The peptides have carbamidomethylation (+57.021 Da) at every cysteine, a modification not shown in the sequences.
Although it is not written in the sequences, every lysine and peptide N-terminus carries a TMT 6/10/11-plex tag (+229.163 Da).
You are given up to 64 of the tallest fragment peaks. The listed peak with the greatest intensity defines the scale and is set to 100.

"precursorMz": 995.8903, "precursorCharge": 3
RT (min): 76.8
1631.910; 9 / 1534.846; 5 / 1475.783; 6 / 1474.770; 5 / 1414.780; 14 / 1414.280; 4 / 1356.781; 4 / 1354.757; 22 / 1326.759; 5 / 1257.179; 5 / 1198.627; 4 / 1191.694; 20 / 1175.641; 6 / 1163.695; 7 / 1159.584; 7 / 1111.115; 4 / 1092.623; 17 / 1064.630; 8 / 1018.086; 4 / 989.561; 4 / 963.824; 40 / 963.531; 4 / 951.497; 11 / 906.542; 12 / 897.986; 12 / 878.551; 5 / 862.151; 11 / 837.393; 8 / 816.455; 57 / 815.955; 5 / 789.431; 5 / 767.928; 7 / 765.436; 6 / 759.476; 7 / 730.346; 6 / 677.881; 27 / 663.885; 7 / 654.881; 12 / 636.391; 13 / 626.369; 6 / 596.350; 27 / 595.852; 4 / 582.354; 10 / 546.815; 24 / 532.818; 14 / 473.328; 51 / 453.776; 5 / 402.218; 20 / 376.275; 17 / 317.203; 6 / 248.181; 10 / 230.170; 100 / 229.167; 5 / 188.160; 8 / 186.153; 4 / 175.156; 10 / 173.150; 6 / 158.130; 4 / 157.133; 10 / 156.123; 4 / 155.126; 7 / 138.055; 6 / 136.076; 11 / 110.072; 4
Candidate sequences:
1) GDKFWVYPPEKGEEYPK	99%
Modifications: only the fixed ones
Elemental formula: C131[13C]16H217N25[15N]4O36
Monoisotopic mass: 2984.6459 Da
Organism: Bos taurus
Observed mass: 2984.649 Da
Residues the ladder does not order: G1-D2, P9-E10, G12-E13
Interpreted peaks: [(230.170, "cleaved tag"), (816.455, "y10++"), (473.328, "y2"), (596.350, "b6++"), (677.881, "b7++"), (546.815, "b5++"), (1354.757, "b7"), (402.218, "b2"), (1191.694, "b6"), (376.275, "y1"), (1092.623, "b5"), (636.391, "y3"), (906.542, "b4"), (897.986, "y11++"), (654.881, "y7++"), (862.151, "y15+++"), (951.497, "y6"), (136.076, "Y immonium"), (1631.910, "y10"), (1064.630, "a5"), (759.476, "b3"), (767.928, "y9++"), (1163.695, "a6"), (765.436, "y4"), (1175.641, "b14++"), (878.551, "a4"), (1326.759, "a7"), (1257.179, "b15++"), (1534.846, "y9"), (453.776, "b4++"), (1111.115, "b13++"), (1018.086, "b11++")]

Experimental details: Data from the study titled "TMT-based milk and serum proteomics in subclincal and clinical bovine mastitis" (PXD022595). Sample origin: Bos taurus. Recorded for this sample: material: serum. The digest was prepared with trypsin. Note that the instrument was Q Exactive.